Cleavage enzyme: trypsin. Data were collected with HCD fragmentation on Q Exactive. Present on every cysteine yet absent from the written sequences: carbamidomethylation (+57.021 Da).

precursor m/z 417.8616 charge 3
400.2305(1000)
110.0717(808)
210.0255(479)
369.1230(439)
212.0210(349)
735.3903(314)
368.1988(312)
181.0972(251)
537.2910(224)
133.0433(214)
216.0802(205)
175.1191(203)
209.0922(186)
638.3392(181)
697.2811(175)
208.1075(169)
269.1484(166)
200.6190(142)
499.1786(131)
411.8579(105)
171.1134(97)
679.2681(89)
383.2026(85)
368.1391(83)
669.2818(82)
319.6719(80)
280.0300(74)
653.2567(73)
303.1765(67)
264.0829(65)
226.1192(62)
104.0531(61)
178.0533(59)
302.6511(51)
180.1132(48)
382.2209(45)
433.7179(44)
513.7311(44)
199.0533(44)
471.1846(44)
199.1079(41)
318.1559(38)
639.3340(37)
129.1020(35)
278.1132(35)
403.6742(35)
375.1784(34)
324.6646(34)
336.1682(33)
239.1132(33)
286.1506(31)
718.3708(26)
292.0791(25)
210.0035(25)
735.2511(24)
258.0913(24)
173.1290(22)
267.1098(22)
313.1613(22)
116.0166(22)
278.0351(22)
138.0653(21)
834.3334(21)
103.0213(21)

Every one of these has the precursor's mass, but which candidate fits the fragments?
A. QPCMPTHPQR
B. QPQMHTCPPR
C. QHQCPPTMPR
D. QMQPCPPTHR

Which one? A, QPCMPTHPQR.

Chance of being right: 99%
Interpreted peaks: 104.0531 [Imm-M], 110.0717 [Imm-H], 133.0433 [Imm-C(cam)], 171.1134 [internal-PT-CO], 175.1191 [y1+], 181.0972 [internal-PT-H2O], 199.1079 [internal-PT], 200.6190 [y3++], 208.1075 [b2-H2O+], 209.0922 [b2-NH3+], 226.1192 [b2+], 239.1132 [internal-TH], 258.0913 [internal-PC], 264.0829 [internal-CM-CO], 269.1484 [y4++], 286.1506 [y2-NH3+], 292.0791 [internal-CM], 303.1765 [y2+], 318.1559 [internal-PTH-H2O], 319.6719 [y5++], 336.1682 [internal-PTH], 368.1391 [b3-H2O+], 368.1988 [y6++], 369.1230 [b3-NH3+], 375.1784 [y9+++], 382.2209 [y3-H2O+], 383.2026 [y3-NH3+], 400.2305 [y3+], 411.8579 [parent-H2O+++], 433.7179 [y7++], 499.1786 [b4-H2O+], 513.7311 [y8++], 537.2910 [y4+], 638.3392 [y5+], 697.2811 [b6-H2O+], 718.3708 [y6-NH3+], 735.3903 [y6+], 834.3334 [b7-H2O+]